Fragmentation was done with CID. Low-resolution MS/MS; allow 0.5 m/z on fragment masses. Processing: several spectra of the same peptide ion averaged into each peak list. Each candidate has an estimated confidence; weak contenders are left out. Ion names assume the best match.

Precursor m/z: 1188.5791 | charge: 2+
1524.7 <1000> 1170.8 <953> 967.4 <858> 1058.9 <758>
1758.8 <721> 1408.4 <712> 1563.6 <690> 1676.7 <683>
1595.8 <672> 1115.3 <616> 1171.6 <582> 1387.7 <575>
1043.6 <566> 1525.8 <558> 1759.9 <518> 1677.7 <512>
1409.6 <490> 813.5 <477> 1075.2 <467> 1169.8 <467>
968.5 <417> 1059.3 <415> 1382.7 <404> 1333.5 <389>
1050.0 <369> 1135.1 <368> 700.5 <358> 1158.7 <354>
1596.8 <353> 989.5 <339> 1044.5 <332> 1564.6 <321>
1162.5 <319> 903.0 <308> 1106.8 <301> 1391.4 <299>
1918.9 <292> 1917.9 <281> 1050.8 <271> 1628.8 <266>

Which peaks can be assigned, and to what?
| m/z | ion |
|---|---|
| 700.5 | y7 |
| 813.5 | y8 +I |
| 1043.6 | y10 +MV |
| 1158.7 | y11 +D |
| 1387.7 | y13 +ND |
| 1524.7 | y14 +H |
| 1595.8 | y15 +A |
| 1758.8 | y16 +Y |
| 1075.2 | y19++ +C(cam)MV |
| 989.5 | b8 |
| 1333.5 | b11 +NDD |
| 1563.6 | b13 +MV |
| 1676.7 | b14 +I |
| 903.0 | b16++ +GA |
| 1917.9 | b17 +I |
| 1044.5 | y10 iso1 |
| 1525.8 | y14 iso1 |
| 1564.6 | b13 iso1 |
| 1596.8 | y15 iso1 |
| 1677.7 | b14 iso1 |
| 1759.9 | y16 iso1 |
| 1918.9 | b17 iso1 |

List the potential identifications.
NIC(cam)MVYAHNDDMVIGAIQAIK
Assignment confidence: firm